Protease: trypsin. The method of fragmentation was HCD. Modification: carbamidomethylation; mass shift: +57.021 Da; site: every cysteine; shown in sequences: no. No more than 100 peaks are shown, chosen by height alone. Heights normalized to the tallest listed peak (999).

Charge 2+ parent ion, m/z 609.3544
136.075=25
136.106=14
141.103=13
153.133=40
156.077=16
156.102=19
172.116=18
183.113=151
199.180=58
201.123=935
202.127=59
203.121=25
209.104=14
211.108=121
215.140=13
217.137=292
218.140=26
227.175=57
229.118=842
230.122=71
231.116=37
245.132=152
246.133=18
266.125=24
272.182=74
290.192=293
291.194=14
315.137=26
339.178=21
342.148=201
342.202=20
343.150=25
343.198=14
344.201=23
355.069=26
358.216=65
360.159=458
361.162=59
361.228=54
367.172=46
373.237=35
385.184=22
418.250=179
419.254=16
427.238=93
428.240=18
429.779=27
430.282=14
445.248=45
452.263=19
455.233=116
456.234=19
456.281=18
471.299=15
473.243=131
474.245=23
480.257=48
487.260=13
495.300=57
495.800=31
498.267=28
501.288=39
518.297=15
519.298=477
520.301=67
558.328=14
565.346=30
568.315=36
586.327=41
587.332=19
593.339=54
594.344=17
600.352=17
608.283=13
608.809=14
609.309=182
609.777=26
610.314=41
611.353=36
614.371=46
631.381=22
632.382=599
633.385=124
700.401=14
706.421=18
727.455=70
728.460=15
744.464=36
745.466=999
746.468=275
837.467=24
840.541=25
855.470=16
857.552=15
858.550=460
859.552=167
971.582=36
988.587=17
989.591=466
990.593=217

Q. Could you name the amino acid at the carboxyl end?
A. Lysine, K.

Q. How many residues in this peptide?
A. Residues: 11.

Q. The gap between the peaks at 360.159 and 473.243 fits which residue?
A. They sit 113.084 apart, and that matches leucine or isoleucine (L/I) (residue mass 113.084).

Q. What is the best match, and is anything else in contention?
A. EVMILITGAHK(+6.02) 99%

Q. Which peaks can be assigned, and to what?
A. 153.133 is y1 | 290.192 is y2 | 361.228 is y3 | 418.250 is y4 | 519.298 is y5 | 632.382 is y6 | 745.466 is y7 | 373.237 is y7++ | 858.550 is y8 | 429.779 is y8++ | 989.591 is y9 | 495.300 is y9++ | 229.118 is b2 | 360.159 is b3 | 473.243 is b4 | 586.327 is b5 | 136.106 is y1-NH3 | 272.182 is y2-H2O | 344.201 is y3-NH3 | 501.288 is y5-H2O | 614.371 is y6-H2O | 727.455 is y7-H2O | 840.541 is y8-H2O | 971.582 is y9-H2O | 211.108 is b2-H2O | 342.148 is b3-H2O | 455.233 is b4-H2O | 568.315 is b5-H2O | 201.123 is a2 | 445.248 is a4 | 558.328 is a5 | 600.352 is precursor-H2O++ | 199.180 is int(IL-CO) | 203.121 is int(VM-CO) | 209.104 is int(AH) | 215.140 is int(IT) | 217.137 is int(MI-CO) | 227.175 is int(IL) | 231.116 is int(VM) | 245.132 is int(MI) | 266.125 is int(GAH) | 343.198 is int(ITGA) | 358.216 is int(MIL) | 367.172 is int(TGAH) | 471.299 is int(MILI) | 202.127 is a2 iso1 | 218.140 is int(MI-CO) iso1 | 230.122 is b2 iso1 | 246.133 is int(MI) iso1 | 291.194 is y2 iso1 | 343.150 is b3-H2O iso1 | 361.162 is b3 iso1 | 419.254 is y4 iso1 | 430.282 is y8++ iso1 | 456.234 is b4-H2O iso1 | 474.245 is b4 iso1 | 495.800 is y9++ iso1 | 520.301 is y5 iso1 | 587.332 is b5 iso1 | 633.385 is y6 iso1 | 728.460 is y7-H2O iso1 | 746.468 is y7 iso1 | 859.552 is y8 iso1 | 990.593 is y9 iso1

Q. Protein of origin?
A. Glucosamine-6-phosphate deaminase 1 (GNPDA1, P46926), residues 198 to 208; it is shared, with other genes numbering 1.

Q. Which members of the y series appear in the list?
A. y1, y2, y3, y4, y5, y6, y7, y8 and y9.